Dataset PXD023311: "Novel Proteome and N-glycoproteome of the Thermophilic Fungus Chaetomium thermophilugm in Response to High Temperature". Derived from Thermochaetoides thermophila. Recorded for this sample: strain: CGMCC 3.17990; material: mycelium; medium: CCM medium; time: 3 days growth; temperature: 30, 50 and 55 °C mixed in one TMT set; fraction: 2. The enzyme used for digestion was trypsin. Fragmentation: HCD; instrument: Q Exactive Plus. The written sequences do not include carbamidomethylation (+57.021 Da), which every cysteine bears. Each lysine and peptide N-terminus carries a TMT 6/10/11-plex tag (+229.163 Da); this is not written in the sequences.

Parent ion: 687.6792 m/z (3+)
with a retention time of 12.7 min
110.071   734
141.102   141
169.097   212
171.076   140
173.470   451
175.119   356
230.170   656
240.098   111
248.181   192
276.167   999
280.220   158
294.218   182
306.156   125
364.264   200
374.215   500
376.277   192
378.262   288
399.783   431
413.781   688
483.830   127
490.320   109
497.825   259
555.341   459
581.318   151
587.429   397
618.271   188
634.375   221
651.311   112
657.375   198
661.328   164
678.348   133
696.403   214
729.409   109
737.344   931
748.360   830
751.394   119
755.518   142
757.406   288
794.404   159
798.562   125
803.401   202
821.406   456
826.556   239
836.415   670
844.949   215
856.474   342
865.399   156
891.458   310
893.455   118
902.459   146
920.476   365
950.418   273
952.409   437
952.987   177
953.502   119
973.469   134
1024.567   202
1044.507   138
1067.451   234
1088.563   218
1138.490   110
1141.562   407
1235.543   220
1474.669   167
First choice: M(ox)NTAGTVPAHVSTASDTR (0.90)
PTMs: oxidation on M1
Monoisotopic mass: 2060.0160 Da
Precursor mass error: -0.1 ppm
Explained intensity: 40%
Backbone bonds with an ion: 8 of 17
From protein: General negative regulator of transcription subunit 1 (CTHT_0042750, G0SAL9)
Residues: 1387-1404
Neutral mass: 2060.016 Da
Order taken from the database: M1-T6, S12-D16
Labelled peaks:
Imm-H: 110.07
y1+: 175.12
cleaved tag: 230.17
y2+: 276.17
internal-PAH: 306.16
y7+: 737.34
b6-CH4SO+: 757.41
b6-H2O+: 803.40
b6+: 821.41
y8+: 836.42
b7-CH4SO+: 856.47
b7-H2O+: 902.46
b7+: 920.48
y9+: 973.47
b9-CH4SO+: 1024.57
y10+: 1044.51
b9+: 1088.56
y11+: 1141.56